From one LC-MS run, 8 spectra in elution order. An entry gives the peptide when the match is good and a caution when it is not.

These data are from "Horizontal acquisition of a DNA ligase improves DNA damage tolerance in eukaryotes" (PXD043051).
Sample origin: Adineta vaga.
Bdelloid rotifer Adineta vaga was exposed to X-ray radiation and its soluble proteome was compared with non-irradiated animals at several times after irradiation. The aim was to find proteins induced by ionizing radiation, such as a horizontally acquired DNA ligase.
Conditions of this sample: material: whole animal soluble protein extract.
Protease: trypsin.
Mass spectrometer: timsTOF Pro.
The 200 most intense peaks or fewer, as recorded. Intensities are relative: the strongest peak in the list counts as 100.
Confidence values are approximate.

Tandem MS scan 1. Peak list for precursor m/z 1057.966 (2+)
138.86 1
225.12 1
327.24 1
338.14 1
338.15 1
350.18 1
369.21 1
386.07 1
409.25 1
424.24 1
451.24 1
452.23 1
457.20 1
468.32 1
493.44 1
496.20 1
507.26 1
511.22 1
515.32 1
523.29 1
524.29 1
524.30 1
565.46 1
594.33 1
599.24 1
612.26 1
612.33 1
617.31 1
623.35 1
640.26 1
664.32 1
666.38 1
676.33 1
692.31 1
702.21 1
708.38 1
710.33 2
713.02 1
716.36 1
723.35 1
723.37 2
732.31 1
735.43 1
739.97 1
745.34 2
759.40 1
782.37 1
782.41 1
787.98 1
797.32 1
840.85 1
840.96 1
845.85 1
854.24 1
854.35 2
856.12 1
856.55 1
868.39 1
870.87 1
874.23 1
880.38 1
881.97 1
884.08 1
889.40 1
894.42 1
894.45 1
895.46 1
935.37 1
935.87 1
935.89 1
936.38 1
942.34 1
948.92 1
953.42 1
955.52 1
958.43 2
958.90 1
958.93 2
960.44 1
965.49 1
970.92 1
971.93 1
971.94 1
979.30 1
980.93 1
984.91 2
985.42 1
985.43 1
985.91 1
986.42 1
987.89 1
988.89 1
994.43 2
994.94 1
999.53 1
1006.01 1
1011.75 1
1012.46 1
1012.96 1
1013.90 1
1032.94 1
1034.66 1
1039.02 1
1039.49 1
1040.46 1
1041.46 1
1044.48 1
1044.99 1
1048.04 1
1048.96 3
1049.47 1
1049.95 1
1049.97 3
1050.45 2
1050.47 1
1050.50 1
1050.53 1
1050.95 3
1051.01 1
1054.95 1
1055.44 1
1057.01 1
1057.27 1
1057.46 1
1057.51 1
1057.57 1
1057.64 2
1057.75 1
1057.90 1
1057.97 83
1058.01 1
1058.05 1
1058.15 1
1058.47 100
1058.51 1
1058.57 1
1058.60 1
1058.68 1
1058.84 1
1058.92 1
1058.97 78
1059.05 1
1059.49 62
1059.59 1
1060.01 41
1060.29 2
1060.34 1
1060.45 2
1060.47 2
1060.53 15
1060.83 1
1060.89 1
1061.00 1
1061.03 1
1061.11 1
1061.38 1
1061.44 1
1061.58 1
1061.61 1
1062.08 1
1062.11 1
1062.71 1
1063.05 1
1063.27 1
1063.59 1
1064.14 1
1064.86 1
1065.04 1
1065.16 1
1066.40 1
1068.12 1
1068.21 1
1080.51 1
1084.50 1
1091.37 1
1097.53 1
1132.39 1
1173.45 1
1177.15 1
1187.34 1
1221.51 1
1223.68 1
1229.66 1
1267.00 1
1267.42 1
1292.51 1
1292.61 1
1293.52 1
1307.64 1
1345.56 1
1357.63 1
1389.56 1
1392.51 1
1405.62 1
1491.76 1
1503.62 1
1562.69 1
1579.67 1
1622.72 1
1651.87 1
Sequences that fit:
- EAHLC[Carbamidomethyl]VLASNC[Carbamidomethyl]DEANYVK, carrying a sodium ion in place of a proton (+21.982 Da) at an undetermined site 40%
Peak annotations: 1057.97 is parent^2+; 1048.96 is parent-H2O^2+; 1049.97 is parent-H2O^2+ 2nd isotope; 723.37 is y6; 710.33 is b6; 984.91 is b17^2+; 1049.47 is parent-H2O^2+ isotope; 523.29 is y4; 594.33 is y5; 935.87 is b16^2+ isotope; 985.42 is b17^2+ isotope; 936.38 is b16^2+ 2nd isotope; 1503.62 is b13-H2O; 948.92 is y16-H2O^2+; 935.37 is b16^2+; 338.15 is b3; 889.40 is y15^2+; 985.91 is b17^2+ 2nd isotope; 880.38 is y15-H2O^2+; 451.24 is b4; 409.25 is y3; 1405.62 is y12; 524.29 is y4 isotope; 894.45 is b8; 692.31 is b6-H2O; 1050.47 is parent-H2O^2+ 3rd isotope; 1292.51 is y11

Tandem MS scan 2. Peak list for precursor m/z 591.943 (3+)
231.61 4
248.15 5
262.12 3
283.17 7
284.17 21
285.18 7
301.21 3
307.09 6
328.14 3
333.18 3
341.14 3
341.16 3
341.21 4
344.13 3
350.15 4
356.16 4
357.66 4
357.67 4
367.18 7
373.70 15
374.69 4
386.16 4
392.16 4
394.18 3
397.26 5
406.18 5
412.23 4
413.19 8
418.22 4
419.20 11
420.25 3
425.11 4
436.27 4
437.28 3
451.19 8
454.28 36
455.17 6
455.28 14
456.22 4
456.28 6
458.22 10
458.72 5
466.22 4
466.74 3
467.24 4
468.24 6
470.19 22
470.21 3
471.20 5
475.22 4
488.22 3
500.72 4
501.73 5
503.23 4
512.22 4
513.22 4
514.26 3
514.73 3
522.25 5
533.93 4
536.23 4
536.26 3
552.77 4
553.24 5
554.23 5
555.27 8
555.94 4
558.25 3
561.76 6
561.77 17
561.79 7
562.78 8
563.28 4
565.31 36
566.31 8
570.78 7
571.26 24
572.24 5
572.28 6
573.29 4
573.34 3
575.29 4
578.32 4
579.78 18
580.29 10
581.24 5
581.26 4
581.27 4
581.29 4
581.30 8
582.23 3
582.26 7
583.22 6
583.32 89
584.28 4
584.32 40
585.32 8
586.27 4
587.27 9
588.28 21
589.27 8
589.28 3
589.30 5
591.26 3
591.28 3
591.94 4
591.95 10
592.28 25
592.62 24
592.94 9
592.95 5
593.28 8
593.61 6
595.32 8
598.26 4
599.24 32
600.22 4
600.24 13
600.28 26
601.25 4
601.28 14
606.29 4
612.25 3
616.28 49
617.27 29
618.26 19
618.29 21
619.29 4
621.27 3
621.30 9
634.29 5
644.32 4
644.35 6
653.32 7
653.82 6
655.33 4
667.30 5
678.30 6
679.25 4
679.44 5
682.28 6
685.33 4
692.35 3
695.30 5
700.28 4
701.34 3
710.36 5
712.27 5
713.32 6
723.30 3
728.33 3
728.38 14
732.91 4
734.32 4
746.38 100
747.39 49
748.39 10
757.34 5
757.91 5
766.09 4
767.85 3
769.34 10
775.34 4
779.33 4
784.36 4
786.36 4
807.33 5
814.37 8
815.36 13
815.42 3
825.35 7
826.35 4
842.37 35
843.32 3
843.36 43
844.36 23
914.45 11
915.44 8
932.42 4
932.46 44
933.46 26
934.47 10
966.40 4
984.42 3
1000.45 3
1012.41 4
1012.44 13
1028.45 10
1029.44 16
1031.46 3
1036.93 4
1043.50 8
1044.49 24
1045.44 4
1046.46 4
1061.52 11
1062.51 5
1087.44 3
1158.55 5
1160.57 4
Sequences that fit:
- D[Dehydrated]KNEFPEWYEGLHK 45%
- DKNE[Dehydrated]FPEWYEGLHK 40%
The fragments leave the site open.
Peak annotations for the leading candidate: 746.38 is y6; 583.32 is y5; 747.39 is y6 isotope; 616.28 is b5; 932.46 is y7; 584.32 is y5 isotope; 565.31 is y5-H2O; 454.28 is y4; 842.37 is b7; 599.24 is b5-NH3; 933.46 is y7 isotope; 571.26 is y9-NH3^2+; 1044.49 is y8-NH3; 588.28 is a5; 284.17 is y2; 579.78 is y9^2+; 373.70 is y6^2+; 728.38 is y6-H2O; 455.28 is y4 isotope; 914.45 is y7-H2O; 1061.52 is y8; 458.22 is y7-NH3^2+; 934.47 is y7 2nd isotope; 580.29 is y9^2+ isotope; 748.39 is y6 2nd isotope; 1028.45 is b8; 915.44 is y7-NH3; 585.32 is y5 2nd isotope; 451.19 is b4-H2O; 814.37 is b13^2+; 566.31 is y5-NH3; 1043.50 is y8-H2O; 653.32 is y10^2+; 570.78 is y9-H2O^2+; 825.35 is b7-NH3; 285.18 is y2 isotope; 713.32 is b6; 456.28 is y4 2nd isotope; 653.82 is y10^2+ isotope; 1158.55 is y9; 695.30 is b6-H2O; 397.26 is y3; 1062.51 is y8 isotope; 522.25 is y8-H2O^2+; 685.33 is a6; 436.27 is y4-H2O; 598.26 is b5-H2O; 644.32 is y10-H2O^2+; 467.24 is y7^2+ isotope; 586.27 is parent-NH3^3+; 466.74 is y7^2+; 589.28 is a5 isotope; 488.22 is internal NEFP; 1000.45 is a8; 514.73 is b8^2+

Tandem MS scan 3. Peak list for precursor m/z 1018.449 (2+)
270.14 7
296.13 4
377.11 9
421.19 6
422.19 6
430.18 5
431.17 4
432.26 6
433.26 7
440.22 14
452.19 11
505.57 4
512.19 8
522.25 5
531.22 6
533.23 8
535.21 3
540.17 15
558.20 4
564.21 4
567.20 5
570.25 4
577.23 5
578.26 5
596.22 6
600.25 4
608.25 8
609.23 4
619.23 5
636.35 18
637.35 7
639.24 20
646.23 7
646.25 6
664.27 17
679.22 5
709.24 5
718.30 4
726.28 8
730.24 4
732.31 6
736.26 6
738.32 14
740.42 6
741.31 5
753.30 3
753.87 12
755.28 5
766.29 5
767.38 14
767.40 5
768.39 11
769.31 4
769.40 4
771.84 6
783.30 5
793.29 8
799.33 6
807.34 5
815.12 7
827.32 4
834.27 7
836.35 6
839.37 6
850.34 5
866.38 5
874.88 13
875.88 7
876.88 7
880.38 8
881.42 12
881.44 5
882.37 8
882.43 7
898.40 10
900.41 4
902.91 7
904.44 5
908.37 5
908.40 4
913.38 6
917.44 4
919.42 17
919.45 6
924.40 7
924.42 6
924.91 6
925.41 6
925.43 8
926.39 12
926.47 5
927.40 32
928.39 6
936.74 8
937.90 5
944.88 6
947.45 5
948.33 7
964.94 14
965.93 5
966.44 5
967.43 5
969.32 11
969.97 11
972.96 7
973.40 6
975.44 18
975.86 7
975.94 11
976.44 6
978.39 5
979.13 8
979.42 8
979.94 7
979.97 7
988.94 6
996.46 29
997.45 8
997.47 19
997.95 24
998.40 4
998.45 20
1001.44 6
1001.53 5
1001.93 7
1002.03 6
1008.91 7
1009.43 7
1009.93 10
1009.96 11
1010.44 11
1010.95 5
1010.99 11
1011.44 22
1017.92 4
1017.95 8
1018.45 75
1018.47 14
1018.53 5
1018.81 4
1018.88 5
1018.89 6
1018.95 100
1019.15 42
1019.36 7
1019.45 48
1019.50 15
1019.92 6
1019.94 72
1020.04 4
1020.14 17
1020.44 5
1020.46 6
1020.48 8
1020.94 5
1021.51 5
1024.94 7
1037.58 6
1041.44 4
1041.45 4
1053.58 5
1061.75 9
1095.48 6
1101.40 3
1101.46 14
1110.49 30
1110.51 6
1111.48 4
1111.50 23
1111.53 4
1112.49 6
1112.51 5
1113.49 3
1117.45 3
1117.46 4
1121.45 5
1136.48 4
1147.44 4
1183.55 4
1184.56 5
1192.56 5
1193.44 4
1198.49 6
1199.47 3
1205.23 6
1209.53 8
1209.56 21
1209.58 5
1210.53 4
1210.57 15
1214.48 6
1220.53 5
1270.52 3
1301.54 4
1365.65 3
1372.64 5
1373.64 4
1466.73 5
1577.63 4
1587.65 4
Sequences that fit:
- STVC[Carbamidomethyl]TDYVNN[Deamidated]NMGFAVSR 80%
- STVC[Carbamidomethyl]TDYVNNN[Deamidated]MGFAVSR 20%
The fragments leave the site open.
Peak annotations for the leading candidate: 1018.45 is parent^2+; 1110.49 is y10; 996.46 is y9; 1111.50 is y10 isotope; 1209.56 is y11; 636.35 is y6; 664.27 is b6; 1210.57 is y11 isotope; 540.17 is internal C[Carbamidomethyl]TDY; 767.38 is y7; 874.88 is y15^2+; 926.39 is b8; 881.42 is y8; 768.39 is y7 isotope; 1010.44 is parent-NH3^2+ isotope; 898.40 is a8; 1009.93 is parent-NH3^2+; 377.11 is internal C[Carbamidomethyl]TD; 979.42 is y9-NH3; 924.40 is y16^2+; 1009.43 is parent-H2O^2+; 270.14 is b3-H2O; 637.35 is y6 isotope; 882.43 is y8 isotope; 531.22 is b5-H2O; 924.91 is y16^2+ isotope; 646.25 is b6-H2O; 799.33 is a7; 432.26 is y4; 925.41 is y16^2+ 2nd isotope; 1192.56 is y11-NH3; 1372.64 is y12; 430.18 is b4-H2O; 908.37 is b8-H2O; 1112.51 is y10 2nd isotope; 1010.95 is parent-NH3^2+ 2nd isotope; 1373.64 is y12 isotope; 827.32 is b7

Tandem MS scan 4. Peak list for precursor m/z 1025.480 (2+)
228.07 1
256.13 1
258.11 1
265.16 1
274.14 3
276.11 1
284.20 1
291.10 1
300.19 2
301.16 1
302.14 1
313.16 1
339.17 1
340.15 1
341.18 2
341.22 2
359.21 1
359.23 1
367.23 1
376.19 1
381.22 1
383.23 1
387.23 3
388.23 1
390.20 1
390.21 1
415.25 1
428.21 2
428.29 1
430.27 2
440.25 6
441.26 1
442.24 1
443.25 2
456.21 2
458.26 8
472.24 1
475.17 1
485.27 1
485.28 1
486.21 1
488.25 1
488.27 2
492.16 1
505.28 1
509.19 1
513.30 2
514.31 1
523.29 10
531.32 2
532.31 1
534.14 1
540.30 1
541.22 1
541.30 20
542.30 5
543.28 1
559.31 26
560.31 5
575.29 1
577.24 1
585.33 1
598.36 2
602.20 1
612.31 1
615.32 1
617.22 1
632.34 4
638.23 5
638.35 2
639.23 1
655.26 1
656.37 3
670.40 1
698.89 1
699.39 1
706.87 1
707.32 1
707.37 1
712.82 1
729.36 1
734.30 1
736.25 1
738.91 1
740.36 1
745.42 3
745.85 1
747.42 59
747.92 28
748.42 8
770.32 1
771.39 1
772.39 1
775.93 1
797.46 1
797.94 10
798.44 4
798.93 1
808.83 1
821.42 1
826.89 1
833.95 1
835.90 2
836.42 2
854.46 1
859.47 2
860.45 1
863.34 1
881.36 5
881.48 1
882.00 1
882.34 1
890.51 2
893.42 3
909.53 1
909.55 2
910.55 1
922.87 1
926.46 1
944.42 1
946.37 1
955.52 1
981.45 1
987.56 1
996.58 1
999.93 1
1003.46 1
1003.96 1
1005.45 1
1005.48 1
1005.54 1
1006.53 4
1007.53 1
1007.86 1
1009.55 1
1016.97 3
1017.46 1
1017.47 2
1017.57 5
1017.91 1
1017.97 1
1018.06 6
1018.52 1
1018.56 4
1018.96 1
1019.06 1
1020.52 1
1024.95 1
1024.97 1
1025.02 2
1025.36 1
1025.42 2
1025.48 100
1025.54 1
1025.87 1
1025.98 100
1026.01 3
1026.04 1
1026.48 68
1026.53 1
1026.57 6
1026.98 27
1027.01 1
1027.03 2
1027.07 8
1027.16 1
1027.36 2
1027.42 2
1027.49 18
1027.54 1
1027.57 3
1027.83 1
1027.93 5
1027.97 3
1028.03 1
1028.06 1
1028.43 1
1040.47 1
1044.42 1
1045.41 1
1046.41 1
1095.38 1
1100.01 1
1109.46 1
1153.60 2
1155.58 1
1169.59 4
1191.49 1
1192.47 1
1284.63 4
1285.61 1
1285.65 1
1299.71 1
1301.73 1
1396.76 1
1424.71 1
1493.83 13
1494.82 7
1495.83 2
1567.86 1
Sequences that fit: none found

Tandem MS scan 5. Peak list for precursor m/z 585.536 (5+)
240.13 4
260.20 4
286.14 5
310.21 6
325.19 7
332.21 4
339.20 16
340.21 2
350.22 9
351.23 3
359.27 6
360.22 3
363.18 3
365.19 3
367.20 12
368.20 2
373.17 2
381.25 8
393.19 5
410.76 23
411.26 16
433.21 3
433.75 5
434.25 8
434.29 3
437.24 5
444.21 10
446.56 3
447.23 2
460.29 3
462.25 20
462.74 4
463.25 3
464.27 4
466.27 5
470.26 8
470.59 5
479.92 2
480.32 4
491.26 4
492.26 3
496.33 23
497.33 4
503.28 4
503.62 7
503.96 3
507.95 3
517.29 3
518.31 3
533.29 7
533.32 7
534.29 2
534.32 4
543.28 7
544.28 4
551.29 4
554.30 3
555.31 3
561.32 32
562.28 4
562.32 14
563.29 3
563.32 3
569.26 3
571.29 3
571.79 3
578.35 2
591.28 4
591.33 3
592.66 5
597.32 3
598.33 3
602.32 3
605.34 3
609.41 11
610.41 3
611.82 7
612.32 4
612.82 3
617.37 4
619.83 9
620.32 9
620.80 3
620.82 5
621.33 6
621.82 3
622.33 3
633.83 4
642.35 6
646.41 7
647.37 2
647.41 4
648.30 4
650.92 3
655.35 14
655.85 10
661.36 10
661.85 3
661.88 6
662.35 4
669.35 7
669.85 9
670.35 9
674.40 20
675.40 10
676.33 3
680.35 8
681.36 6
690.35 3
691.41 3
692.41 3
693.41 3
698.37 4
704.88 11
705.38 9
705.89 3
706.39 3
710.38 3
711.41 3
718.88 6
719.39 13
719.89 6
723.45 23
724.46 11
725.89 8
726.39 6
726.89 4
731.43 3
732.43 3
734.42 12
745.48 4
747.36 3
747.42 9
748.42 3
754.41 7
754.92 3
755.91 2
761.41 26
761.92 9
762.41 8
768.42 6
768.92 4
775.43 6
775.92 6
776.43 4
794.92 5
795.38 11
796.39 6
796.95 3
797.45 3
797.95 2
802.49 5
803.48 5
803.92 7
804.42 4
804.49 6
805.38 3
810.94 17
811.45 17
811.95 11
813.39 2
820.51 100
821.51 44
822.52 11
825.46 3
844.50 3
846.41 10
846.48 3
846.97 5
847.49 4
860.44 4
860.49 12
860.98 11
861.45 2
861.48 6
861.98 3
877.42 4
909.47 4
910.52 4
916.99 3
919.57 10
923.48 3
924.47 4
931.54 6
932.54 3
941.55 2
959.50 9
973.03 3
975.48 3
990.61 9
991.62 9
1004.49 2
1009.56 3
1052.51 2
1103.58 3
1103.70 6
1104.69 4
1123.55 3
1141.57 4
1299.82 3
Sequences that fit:
- EGVVVAE[Methyl]KDFGLD[Methyl]KHPAIAVPNIHVIK 15%
- EGVVVAE[Methyl]KD[Methyl]FGLDKHPAIAVPNIHVIK 10%
The fragments leave the site open.
Peak annotations for the leading candidate: 820.51 is y7; 821.51 is y7 isotope; 561.32 is internal PNIHV; 496.33 is y4; 723.45 is y6; 410.76 is y7^2+; 462.25 is b9-H2O^2+; 674.40 is internal PNIHVI; 411.26 is y7^2+ isotope; 562.32 is internal PNIHV isotope; 367.20 is b4-H2O; 724.46 is y6 isotope; 822.52 is y7 2nd isotope; 609.41 is y5; 675.40 is internal PNIHVI isotope; 919.57 is y8; 990.61 is y9; 991.62 is y9 isotope; 350.22 is internal IHV; 381.25 is internal IAVP; 434.25 is internal KHPA; 325.19 is internal PNI; 1103.70 is y10; 359.27 is y3; 803.48 is y7-NH3; 286.14 is b3; 466.27 is b5-H2O; 462.74 is b9-NH3^2+; 497.33 is y4 isotope; 1104.69 is y10 isotope; 260.20 is y2; 698.37 is b7; 924.47 is b9-NH3; 464.27 is internal NIHV; 555.31 is b6; 492.26 is internal D[Methyl]KHP; 610.41 is y5 isotope; 365.19 is internal NIH; 923.48 is b9-H2O; 460.29 is y8^2+; 351.23 is internal IHV isotope; 563.32 is internal PNIHV 2nd isotope; 368.20 is b4-H2O isotope

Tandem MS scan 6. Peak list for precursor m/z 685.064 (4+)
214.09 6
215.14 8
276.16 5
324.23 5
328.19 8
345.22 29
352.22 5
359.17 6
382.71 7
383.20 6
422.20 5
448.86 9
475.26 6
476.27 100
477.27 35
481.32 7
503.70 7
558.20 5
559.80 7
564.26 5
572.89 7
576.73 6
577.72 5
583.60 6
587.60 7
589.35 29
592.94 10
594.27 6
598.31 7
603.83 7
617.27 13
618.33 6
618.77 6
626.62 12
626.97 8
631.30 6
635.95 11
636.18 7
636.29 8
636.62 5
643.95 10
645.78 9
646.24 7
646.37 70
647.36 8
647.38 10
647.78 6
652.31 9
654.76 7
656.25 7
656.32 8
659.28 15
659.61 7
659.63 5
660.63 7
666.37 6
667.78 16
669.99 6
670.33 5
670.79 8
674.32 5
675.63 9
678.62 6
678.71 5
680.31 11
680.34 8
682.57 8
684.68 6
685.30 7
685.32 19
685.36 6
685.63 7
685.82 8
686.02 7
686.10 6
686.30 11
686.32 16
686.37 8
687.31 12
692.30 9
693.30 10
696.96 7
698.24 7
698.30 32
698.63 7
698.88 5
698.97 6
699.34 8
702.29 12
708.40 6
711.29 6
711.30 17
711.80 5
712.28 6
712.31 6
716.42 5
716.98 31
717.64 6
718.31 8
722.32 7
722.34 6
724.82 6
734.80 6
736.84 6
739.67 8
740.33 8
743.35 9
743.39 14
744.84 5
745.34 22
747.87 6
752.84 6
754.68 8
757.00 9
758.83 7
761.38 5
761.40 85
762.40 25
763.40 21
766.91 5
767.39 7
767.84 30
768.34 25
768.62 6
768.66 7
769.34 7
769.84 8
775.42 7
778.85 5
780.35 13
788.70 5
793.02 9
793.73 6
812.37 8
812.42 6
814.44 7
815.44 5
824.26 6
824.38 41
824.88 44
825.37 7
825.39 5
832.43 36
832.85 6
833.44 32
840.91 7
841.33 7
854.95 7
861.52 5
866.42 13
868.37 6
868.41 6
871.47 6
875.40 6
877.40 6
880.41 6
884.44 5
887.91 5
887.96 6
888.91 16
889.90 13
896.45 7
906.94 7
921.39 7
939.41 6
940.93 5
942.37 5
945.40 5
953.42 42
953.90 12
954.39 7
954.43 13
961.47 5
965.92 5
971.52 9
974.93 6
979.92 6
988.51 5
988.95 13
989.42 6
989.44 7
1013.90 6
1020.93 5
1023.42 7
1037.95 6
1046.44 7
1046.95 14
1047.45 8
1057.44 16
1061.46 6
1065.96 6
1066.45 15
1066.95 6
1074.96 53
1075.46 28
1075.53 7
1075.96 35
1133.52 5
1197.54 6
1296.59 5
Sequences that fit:
- IENHQGIQNFDSILEEADGIMVAR and a calcium ion in place of two protons (+37.947 Da), position not fixed by the fragments 40%
Peak annotations: 476.27 is y4; 761.40 is y7; 646.37 is y6; 1074.96 is b19^2+; 824.88 is b14^2+ isotope; 953.42 is b16^2+; 824.38 is b14^2+; 832.43 is y8; 1075.96 is b19^2+ 2nd isotope; 477.27 is y4 isotope; 833.44 is y8 isotope; 767.84 is b13^2+; 589.35 is y5; 345.22 is y3; 1075.46 is b19^2+ isotope; 768.34 is b13^2+ isotope; 762.40 is y7 isotope; 763.40 is y7 2nd isotope; 667.78 is b11^2+; 888.91 is b15^2+; 1066.45 is b19-NH3^2+; 743.39 is y7-H2O; 1046.95 is b18^2+ isotope; 988.95 is b17^2+; 702.29 is b12-H2O^2+; 647.38 is y6 isotope; 769.84 is y14-H2O^2+; 215.14 is a2; 328.19 is y3-NH3; 1047.45 is b18^2+ 2nd isotope; 758.83 is b13-H2O^2+; 1046.44 is b18^2+; 1065.96 is b19-H2O^2+; 875.40 is y23^3+; 1037.95 is b18-NH3^2+; 711.29 is b12^2+; 1066.95 is b19-NH3^2+ isotope; 778.85 is y14^2+; 961.47 is y9

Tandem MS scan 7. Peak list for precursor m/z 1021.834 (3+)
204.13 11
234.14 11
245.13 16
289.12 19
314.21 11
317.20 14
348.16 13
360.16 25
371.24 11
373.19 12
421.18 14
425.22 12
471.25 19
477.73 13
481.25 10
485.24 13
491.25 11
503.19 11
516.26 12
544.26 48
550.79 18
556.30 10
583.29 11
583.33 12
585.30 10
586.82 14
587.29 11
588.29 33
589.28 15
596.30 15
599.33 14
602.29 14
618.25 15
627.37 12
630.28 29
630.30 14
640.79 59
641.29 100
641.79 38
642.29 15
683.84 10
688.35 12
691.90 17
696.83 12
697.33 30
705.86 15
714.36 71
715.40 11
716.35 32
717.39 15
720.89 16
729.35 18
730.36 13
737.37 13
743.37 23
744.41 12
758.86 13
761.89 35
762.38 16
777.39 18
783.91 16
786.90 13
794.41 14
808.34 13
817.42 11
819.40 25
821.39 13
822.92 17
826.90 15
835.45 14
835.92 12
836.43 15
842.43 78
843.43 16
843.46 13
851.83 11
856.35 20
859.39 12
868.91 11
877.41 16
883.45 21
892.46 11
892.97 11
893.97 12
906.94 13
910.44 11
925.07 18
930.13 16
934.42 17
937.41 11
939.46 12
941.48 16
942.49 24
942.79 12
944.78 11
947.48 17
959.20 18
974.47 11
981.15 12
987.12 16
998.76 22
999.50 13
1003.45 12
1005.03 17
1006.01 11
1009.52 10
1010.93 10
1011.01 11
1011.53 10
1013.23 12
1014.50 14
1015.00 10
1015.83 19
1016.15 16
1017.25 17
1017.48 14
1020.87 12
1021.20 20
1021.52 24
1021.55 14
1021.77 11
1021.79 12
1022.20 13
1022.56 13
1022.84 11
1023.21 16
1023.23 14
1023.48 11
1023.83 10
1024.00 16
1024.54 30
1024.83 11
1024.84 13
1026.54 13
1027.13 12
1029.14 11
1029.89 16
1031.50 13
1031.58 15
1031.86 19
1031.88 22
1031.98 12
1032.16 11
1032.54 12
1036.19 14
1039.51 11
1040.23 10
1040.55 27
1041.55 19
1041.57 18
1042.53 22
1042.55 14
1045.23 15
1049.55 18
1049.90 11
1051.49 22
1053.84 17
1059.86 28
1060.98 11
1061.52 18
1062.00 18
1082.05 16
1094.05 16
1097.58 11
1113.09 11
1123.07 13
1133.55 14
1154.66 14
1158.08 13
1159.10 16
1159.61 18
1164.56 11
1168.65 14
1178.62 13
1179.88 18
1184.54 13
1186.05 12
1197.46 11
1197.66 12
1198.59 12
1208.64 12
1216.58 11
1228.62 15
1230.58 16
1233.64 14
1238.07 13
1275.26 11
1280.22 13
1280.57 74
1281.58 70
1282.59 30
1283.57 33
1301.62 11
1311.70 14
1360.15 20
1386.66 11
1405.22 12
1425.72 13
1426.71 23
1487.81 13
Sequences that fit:
- C[Carbamidomethyl]ALAQGVQIVGVNDPFIPADYM[Oxidation]VYMFK isolated at M+1 40%
- C[Carbamidomethyl]ALAQGVQIVGVN[Deamidated]DPFIPADYM[Oxidation]VYMFK 10%
Deamidation and a 13C precursor both add about 1 Da.
Peak annotations for the leading candidate: 641.29 is y10^2+ isotope; 1280.57 is y10; 1281.58 is y10 isotope; 640.79 is y10^2+; 544.26 is b5; 641.79 is y10^2+ 2nd isotope; 588.29 is y4; 1282.59 is y10 2nd isotope; 697.33 is y11^2+; 1040.55 is b10; 819.40 is y13^2+; 942.49 is b9 isotope; 1041.55 is b10 isotope; 1015.83 is parent-NH3^3+; 1061.52 is y18^2+; 941.48 is b9; 642.29 is y10^2+ 3rd isotope; 1042.55 is b10 2nd isotope; 1425.72 is b14; 1178.62 is b12-H2O; 516.26 is a5; 425.22 is y3; 1003.45 is y17-NH3^2+; 974.47 is y16-H2O^2+; 1097.58 is b11; 1216.58 is y10-CH4SO

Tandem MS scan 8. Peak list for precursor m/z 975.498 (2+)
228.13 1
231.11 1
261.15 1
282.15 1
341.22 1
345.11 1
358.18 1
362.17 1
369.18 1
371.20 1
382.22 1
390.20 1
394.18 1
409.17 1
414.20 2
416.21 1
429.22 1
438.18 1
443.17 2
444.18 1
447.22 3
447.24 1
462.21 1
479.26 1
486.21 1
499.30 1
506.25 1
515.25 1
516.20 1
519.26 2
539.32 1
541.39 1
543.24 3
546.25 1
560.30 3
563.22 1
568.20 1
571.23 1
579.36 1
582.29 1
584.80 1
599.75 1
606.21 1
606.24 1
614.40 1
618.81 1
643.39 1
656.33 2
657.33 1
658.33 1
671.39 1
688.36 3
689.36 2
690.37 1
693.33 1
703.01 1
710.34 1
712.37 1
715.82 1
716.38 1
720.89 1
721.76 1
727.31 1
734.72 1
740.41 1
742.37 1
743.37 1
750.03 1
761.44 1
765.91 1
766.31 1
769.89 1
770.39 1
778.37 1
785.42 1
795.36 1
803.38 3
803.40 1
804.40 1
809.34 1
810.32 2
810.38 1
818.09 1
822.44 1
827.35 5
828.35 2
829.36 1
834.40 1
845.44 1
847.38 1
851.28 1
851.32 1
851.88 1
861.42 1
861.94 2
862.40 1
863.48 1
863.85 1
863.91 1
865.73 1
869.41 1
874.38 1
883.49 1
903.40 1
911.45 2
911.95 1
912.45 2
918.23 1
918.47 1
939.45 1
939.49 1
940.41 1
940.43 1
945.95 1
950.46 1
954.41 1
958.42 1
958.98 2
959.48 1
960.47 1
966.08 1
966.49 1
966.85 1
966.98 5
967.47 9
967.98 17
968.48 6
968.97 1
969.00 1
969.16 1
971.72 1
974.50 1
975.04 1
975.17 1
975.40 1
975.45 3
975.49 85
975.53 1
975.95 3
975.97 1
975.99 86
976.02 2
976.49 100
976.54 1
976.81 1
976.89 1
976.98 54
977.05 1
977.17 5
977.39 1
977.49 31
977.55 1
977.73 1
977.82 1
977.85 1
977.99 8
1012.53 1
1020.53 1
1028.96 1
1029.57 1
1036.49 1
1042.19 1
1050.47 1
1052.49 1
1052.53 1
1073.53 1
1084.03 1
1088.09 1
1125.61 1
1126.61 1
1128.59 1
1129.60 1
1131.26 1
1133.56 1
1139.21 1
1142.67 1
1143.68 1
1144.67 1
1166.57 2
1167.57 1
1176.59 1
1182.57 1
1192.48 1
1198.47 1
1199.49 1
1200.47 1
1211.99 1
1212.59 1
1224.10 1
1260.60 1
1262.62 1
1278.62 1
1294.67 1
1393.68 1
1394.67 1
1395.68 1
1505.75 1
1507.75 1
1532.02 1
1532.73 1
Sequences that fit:
- NLADEIKDLIDQLGEGGK with a sodium ion in place of a proton (+21.982 Da) (unlocalised) 90%
Peak annotations: 975.49 is parent^2+; 966.98 is parent-NH3^2+; 803.38 is y8; 543.24 is b5; 560.30 is y6; 447.22 is y5; 688.36 is y7; 656.33 is b6; 689.36 is y7 isotope; 861.94 is y16^2+; 414.20 is b4; 1166.57 is y11; 261.15 is y3; 657.33 is b6 isotope; 1167.57 is y11 isotope; 845.44 is b15^2+; 918.47 is y17^2+; 1294.67 is y12; 282.15 is b3-NH3; 658.33 is b6 2nd isotope; 390.20 is y4; 228.13 is b2; 1012.53 is y10-NH3; 966.49 is parent-H2O^2+; 743.37 is b13-H2O^2+; 903.40 is b8-H2O; 429.22 is y5-H2O; 690.37 is y7 2nd isotope; 1029.57 is y10; 1262.62 is b11